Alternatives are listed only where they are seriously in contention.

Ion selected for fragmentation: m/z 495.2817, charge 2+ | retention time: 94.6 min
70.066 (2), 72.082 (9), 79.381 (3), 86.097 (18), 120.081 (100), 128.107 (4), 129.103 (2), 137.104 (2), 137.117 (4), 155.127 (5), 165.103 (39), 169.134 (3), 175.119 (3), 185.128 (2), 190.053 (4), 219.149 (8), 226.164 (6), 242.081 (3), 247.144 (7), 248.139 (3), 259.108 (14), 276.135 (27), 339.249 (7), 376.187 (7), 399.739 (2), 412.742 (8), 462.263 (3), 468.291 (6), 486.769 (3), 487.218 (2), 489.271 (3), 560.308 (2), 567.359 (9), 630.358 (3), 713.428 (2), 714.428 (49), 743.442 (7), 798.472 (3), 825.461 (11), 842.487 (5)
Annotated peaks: y1 155.127; y2 226.164; y3 339.249; y4 468.291; y5 567.359; y6 714.428; y7 842.487; b2 276.135; y1-H2O 137.117; y7-NH3 825.461; y7-H2O 2+ 412.742; b2-NH3 259.108; a2 248.139; precursor-NH3 2+ 486.769; internal-LA 185.128; internal-FV-CO 219.149; internal-FV 247.144; internal-FVE 376.187; internal-FVEL 489.271; Imm-V 72.082; Imm-L/I 86.097; Imm-F 120.081
Possible identities: {"FQFVELAK(+8)": 0.99}
Calculated monoisotopic mass: 988.5473 Da | Precursor mass error: +1.5 ppm | Share of listed intensity explained: 78% | Cleavages seen: 7 of 7 | Protein match: Phenylalanine--tRNA ligase beta subunit (beta-PheRS, Q9VCA5) | Protein positions: 97-104 | Taxon: Drosophila melanogaster | Neutral mass: 988.549 Da | Residues the ladder does not order: none

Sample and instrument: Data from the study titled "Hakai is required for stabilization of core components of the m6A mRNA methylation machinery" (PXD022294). Species of origin: Drosophila melanogaster. Digestion protease: trypsin. Acquisition details: instrument Q Exactive Plus, fragmentation HCD.